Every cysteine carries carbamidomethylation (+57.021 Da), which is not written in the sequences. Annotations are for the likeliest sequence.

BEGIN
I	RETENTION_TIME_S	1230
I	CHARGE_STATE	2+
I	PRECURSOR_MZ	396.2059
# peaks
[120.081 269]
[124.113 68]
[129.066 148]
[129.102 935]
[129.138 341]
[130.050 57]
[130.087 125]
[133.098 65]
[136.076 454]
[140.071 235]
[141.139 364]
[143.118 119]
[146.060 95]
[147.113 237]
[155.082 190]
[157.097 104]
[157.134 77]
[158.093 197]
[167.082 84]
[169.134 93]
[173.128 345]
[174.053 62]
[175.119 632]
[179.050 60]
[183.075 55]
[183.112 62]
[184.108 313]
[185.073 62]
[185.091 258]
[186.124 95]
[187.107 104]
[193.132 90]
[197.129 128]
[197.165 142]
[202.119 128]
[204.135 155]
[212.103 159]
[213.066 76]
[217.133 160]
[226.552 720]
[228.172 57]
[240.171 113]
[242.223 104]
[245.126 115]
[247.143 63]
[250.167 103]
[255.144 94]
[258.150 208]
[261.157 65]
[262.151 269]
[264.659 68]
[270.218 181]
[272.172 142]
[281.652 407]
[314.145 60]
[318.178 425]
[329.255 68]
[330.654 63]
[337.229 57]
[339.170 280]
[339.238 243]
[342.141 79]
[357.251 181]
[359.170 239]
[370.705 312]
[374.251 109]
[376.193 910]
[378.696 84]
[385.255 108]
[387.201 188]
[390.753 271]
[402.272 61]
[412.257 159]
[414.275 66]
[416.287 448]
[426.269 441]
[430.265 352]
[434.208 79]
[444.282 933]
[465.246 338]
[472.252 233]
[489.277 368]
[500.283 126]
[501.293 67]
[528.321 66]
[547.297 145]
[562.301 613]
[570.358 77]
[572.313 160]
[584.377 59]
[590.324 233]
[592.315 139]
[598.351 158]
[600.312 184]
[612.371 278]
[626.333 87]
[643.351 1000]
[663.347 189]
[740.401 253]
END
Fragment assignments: y1+ +K at 147.113, y2+ +G at 204.135, y3+ +G at 261.157, y4+ +G at 318.178, y5+ +F at 465.246, y6+ +P at 562.301, y6++ at 281.652, y7+ +T at 663.347, y1-H2O+ at 129.102, y1-NH3+ at 130.087, y2-H2O+ at 186.124, y2-NH3+ at 187.107, b2-H2O+ at 212.103, a2+ at 202.119, precursor-H2O++ at 387.201, immonium F at 120.081
Interpretation: QTPFGGGK 0.99
Chemical formula: C35H54N10O11
Precursor error: -0.1 ppm
Backbone bonds with an ion: 7 of 7
Observed mass: 790.397 Da
Order not fixed by the main ion series: none

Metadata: The sample material stems from Fervidobacterium changbaicum. Sample details: strain: CBS-1; genome: CP026721. Protein cleavage by trypsin. These spectra were measured on Orbitrap Exploris 480.